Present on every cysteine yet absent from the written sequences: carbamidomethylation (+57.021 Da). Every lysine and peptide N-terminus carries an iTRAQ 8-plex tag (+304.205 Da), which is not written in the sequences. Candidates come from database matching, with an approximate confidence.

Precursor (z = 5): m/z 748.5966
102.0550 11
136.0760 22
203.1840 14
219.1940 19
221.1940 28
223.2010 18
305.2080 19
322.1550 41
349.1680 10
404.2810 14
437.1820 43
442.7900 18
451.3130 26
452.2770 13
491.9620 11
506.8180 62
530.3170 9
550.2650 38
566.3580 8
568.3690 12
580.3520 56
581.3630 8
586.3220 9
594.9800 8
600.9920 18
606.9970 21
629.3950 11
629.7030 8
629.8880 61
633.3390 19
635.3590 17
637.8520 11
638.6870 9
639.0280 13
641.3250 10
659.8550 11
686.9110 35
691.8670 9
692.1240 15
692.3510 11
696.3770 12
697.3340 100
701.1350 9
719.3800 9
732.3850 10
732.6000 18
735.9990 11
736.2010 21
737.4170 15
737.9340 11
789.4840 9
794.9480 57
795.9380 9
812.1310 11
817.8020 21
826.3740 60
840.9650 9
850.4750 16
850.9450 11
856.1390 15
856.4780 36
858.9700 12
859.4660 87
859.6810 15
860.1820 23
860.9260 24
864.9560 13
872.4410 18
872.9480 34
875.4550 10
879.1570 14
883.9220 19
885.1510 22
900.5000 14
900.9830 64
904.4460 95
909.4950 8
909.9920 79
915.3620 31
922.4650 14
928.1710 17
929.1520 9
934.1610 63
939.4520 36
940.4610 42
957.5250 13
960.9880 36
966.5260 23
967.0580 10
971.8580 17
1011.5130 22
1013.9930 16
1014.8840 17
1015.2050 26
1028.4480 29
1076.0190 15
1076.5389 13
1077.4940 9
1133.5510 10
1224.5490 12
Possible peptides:
1. FKQFVNTDETLSKDSM(ox)IEFIDM(ox)R: secure, 99%
Molecular formula: C144[13C]21H264N39[15N]3O51S2
Mass error: +1.4 ppm
Intensity explained: 64%
Backbone bonds with an ion: 21 of 22
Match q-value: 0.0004
Source protein: Pyridine nucleotide-disulfide oxidoreductase domain-containing protein 1 (PTTT1_LOCUS9729, A0A8J9TG59)
Residues: 857-879
Species: Phaeodactylum tricornutum
Order taken from the database: M22-R23
Assigned peaks: y2 (322.16); y3 (437.18); y4 (550.27); y5 (697.33); y5++ (349.17); y6 (826.37); y7 (939.45); y11++ (860.93); y12++ (904.45); y13++ (960.99); y14++ (1011.51); y15++ (1076.02); y16++ (1133.55); b1 (452.28); b2++ (442.79); b3++ (506.82); b4++ (580.35); b5++ (629.89); b6++ (686.91); b8++ (794.95); b9++ (859.47); b10++ (909.99); b11++ (966.53); b13+++ (817.80); b14+++ (856.14); b15+++ (885.15); b16+++ (934.16); b17+++ (971.86); b18+++ (1014.88); y7-CH4SO (875.46); y10-CH4SO (1224.55); y12-CH4SO++ (872.44); b9-H2O++ (850.48); b9-NH3++ (850.95); b10-H2O++ (900.98); b11-H2O++ (957.53); int(SKD) (635.36); immonium E (102.06); intact tag (305.21); b14+++ iso1 (856.48); y12-CH4SO++ iso1 (872.95); y7 iso1 (940.46)

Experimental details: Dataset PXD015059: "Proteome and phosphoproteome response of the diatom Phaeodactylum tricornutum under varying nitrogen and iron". The sample was sourced from Phaeodactylum tricornutum. Sample details: material: cells. Enzyme: trypsin. Mass spectrometer used: LTQ Orbitrap Velos.